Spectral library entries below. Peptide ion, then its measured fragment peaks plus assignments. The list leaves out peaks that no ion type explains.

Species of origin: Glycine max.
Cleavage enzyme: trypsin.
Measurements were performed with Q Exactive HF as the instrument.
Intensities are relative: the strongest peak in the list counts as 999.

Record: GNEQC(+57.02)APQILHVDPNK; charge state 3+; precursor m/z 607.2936
[129.102,380] (y1-H2O)
[130.086,134] (y1-NH3)
[133.042,125] (C(cam) immonium)
[147.112,262] (y1)
[155.045,219] (b2-NH3)
[172.071,430] (b2)
[261.156,145] (y2)
[283.103,154] (b3-H2O)
[284.087,265] (b3-NH3)
[301.113,194] (b3)
[339.202,203] (PQI internal)
[340.200,103] (y3-H2O)
[341.181,146] (y3-NH3)
[352.161,182] (HVD internal)
[358.207,999] (y3)
[465.246,120] (LHVD internal)
[473.235,160] (y4)
[572.310,111] (y5)
[580.824,289] (y10++)
[616.346,84] (y11++)
[709.359,203] (y6)
[822.446,206] (y7)
[935.529,170] (y8)
[1160.633,240] (y10)
Conf.: 90%

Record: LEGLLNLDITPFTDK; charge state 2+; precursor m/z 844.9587
[120.081,44] (F immonium)
[129.102,42] (y1-H2O)
[130.085,30] (y1-NH3)
[143.117,67] (GL-CO internal)
[147.112,57] (y1)
[171.112,48] (GL internal)
[187.071,60] (EG internal)
[199.180,45] (LL-CO internal)
[200.138,34] (LN-CO internal)
[215.138,278] (a2)
[217.133,42] (PF-CO internal)
[227.174,41] (LL internal)
[228.133,168] (LN internal)
[243.133,387] (b2)
[245.128,58] (PF internal)
[262.138,84] (y2)
[272.159,31] (a3)
[282.143,53] (b3-H2O)
[284.196,84] (GLL internal)
[300.154,869] (b3)
[328.161,27] (TPF-H2O internal)
[330.165,30] (DIT internal)
[341.217,40] (LLN internal)
[343.160,49] (NLD internal)
[346.175,77] (TPF internal)
[363.186,212] (y3)
[385.243,291] (a4)
[395.228,40] (b4-H2O)
[398.237,37] (GLLN internal)
[413.238,200] (b4)
[456.244,60] (LNLD internal)
[461.201,149] (PFTD internal)
[492.244,29] (y4-H2O)
[498.326,62] (a5)
[510.254,130] (y4)
[526.322,30] (b5)
[589.295,109] (y5-H2O)
[607.306,999] (y5)
[623.337,72] (b6-NH3)
[640.364,29] (b6)
[690.343,45] (y6-H2O)
[708.350,310] (y6)
[821.437,155] (y7)
[936.463,297] (y8)
[1049.545,137] (y9)
[1163.589,293] (y10)
[1276.674,173] (y11)
[1446.788,50] (y13)
Conf.: 99%

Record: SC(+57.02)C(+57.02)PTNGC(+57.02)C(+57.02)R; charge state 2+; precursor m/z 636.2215
[133.043,708] (C(cam) immonium)
[175.119,193] (y1)
[220.075,89] (a2)
[248.069,511] (b2)
[408.099,70] (b3)
[512.693,70] (y8++)
[552.198,193] (y4)
[666.237,66] (y5)
[767.287,240] (y6)
[864.341,999] (y7)
[1024.359,231] (y8)
Conf.: 99%

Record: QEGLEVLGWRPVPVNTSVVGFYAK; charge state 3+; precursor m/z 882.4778
[185.164,311] (VL-CO internal)
[197.127,283] (PV internal)
[201.123,116] (y2-NH3)
[213.159,323] (VL internal)
[218.150,717] (y2)
[230.113,567] (a2)
[240.097,428] (b2-H2O)
[241.081,465] (b2-NH3)
[258.108,335] (b2)
[297.119,305] (b3-H2O)
[298.103,319] (b3-NH3)
[300.156,493] (EGL internal)
[311.172,137] (PVN internal)
[315.131,528] (b3)
[368.160,145] (GFY internal)
[381.213,883] (y3)
[399.225,148] (GLEV internal)
[410.204,273] (b4-H2O)
[411.186,999] (b4-NH3)
[528.285,290] (y4)
[539.247,323] (b5-H2O)
[540.231,810] (b5-NH3)
[585.302,995] (y5)
[638.322,115] (b6-H2O)
[639.303,364] (b6-NH3)
[641.351,166] (y12++)
[673.859,115] (b12-H2O++)
[684.370,698] (y6)
[783.442,143] (y7)
[870.467,291] (y8)
[871.473,308] (y8 iso1)
[876.469,794] (prec-H2O+++)
[922.988,164] (b17-H2O++)
[939.007,896] (y17++)
[972.519,382] (b18-H2O++)
[995.551,753] (y18++)
[1045.082,299] (y19++)
[1045.583,500] (y19++ iso1)
[1050.559,310] (b20-H2O++)
[1085.566,403] (y10)
[1109.606,435] (y20++)
[1194.667,383] (y22++)
[1347.692,122] (b12-NH3)
Conf.: 99%